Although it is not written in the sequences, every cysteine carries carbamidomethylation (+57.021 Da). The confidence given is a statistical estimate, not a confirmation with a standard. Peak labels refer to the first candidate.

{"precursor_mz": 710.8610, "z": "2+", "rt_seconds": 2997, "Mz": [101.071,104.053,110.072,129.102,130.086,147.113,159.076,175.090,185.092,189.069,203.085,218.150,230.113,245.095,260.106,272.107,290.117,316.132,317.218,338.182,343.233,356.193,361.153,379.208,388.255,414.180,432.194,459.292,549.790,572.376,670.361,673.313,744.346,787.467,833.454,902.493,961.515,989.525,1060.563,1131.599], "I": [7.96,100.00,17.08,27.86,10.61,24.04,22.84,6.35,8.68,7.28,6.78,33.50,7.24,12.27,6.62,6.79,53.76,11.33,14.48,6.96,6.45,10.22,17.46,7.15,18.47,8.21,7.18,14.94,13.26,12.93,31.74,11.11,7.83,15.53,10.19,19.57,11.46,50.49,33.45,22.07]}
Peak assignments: imm(Q) = 101.071, imm(M) = 104.053, y1-H2O = 129.102, y1-NH3 = 130.086, y1 = 147.113, b2 = 159.076, internal MA-CO = 175.090, internal GM = 189.069, internal MA = 203.085, y2 = 218.150, internal AAS = 230.113, internal GMA = 260.106, b3-H2O = 272.107, b3 = 290.117, y3 = 317.218, b4 = 361.153, y4 = 388.255, b5-H2O = 414.180, b5 = 432.194, y5 = 459.292, y6 = 572.376, y8 = 787.467, y9 = 902.493, y10 = 989.525, y11 = 1060.563, y12 = 1131.599
Best candidate: TGMAASDSQLAAVAK
Estimated confidence: confident
Mods: none; Calculated monoisotopic mass: 1419.7028 Da; Mass error: +3.3 ppm; Matched intensity: 77%; Bonds covered: 12 of 14; Protein: Allantoate amidinohydrolase (allc, A0A8C4F4K5); Position in protein: 122-136; Protein's organism: Dicentrarchus labrax

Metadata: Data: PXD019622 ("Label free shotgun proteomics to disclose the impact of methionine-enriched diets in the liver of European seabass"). The specimen is from Dicentrarchus labrax. Recorded for this sample: material: liver; time: 85 days of feeding. The proteins had been digested by trypsin. Spectrometer: Q Exactive.